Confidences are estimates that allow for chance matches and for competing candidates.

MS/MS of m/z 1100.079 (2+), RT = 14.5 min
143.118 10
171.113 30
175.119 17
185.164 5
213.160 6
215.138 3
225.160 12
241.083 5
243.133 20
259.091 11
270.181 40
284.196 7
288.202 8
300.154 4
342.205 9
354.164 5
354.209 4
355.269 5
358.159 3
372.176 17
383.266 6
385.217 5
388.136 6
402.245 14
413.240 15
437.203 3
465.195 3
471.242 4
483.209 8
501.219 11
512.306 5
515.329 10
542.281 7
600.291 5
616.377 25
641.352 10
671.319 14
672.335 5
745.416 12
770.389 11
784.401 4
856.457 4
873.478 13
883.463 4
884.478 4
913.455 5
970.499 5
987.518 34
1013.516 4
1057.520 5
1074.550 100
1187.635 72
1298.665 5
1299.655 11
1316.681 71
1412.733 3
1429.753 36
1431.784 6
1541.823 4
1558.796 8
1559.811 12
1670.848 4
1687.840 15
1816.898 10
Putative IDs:
1. VAVLEEELELSNQETLNLR: 99%
Modified residues: none; Theoretical neutral mass: 2198.1430 Da; Share of listed intensity explained: 88%; Backbone bonds with an ion: 17 of 18; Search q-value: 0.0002; Observed mass: 2198.143 Da
Ion assignments: [(143.12, "a2"), (171.11, "b2"), (175.12, "y1"), (185.16, "internal VL-28"), (213.16, "internal VL"), (215.14, "internal TL"), (241.08, "internal EE-18"), (243.13, "internal LE"), (259.09, "internal EE"), (270.18, "b3"), (284.20, "internal AVL"), (288.20, "y2"), (342.21, "internal VLE"), (354.16, "internal LEE-18"), (355.27, "a4"), (372.18, "internal LEE"), (383.27, "b4"), (385.22, "y3-17"), (388.14, "internal EEE"), (402.25, "y3"), (413.24, "internal AVLE"), (471.24, "internal VLEE"), (501.22, "internal LEEE"), (512.31, "b5"), (515.33, "y4"), (616.38, "y5"), (641.35, "b6"), (745.42, "y6"), (770.39, "b7"), (856.46, "y7-17"), (873.48, "y7"), (970.50, "y8-17"), (987.52, "y8"), (1057.52, "y9-17"), (1074.55, "y9"), (1187.64, "y10"), (1298.67, "y11-18"), (1299.66, "y11-17"), (1316.68, "y11"), (1412.73, "y12-17"), (1429.75, "y12"), (1558.80, "y13"), (1559.81, "y13 M+1"), (1687.84, "y14"), (1816.90, "y15")]

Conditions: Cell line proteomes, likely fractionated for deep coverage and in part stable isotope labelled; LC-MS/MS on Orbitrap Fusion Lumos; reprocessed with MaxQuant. The peptides result from digestion with trypsin. The measurements were made on Orbitrap Fusion Lumos.